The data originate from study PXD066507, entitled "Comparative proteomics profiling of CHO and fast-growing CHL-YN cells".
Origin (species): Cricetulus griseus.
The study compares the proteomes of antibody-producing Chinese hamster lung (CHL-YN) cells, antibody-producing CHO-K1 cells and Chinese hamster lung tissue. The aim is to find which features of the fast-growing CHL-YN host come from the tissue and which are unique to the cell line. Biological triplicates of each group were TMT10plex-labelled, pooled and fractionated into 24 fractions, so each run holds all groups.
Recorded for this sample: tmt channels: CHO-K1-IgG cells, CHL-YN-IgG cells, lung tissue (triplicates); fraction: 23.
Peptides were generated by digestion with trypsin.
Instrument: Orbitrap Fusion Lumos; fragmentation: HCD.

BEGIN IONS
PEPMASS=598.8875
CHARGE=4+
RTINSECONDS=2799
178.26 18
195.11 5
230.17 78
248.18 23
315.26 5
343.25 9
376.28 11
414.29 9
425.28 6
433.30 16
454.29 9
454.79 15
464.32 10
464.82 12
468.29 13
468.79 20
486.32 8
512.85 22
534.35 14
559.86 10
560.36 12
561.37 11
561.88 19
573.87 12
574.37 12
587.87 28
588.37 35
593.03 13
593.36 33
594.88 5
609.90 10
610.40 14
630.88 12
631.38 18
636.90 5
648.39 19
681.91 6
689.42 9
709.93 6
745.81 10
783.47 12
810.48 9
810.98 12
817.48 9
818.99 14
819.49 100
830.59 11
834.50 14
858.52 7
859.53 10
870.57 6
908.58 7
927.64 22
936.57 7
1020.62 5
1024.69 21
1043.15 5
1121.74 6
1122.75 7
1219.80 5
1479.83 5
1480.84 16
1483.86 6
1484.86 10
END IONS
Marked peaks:
- 230.17: whole tag
- 315.26: a1
- 343.25: b1
- 376.28: y1
- 414.29: b2
- 464.32: y4²⁺
- 512.85: y5²⁺
- 561.37: y6²⁺
- 587.87: b6²⁺
- 588.37: b6²⁺ 13C
- 609.90: y7²⁺
- 610.40: y7²⁺ 13C
- 689.42: b4
- 817.48: b5
- 830.59: y3
- 927.64: y4
- 1024.69: y5
- 1121.74: y6
- 1122.75: y6 13C
Call: (tmt)-LAFQQK(tmt)PPPPPK(tmt)K(tmt), confident
Formula: C103[13C]16H194N22[15N]4O24; Cleavages seen: 10 of 12; Precursor neutral mass: 2391.521 Da; Order not fixed by the main ion series: F3-Q4, P11-K12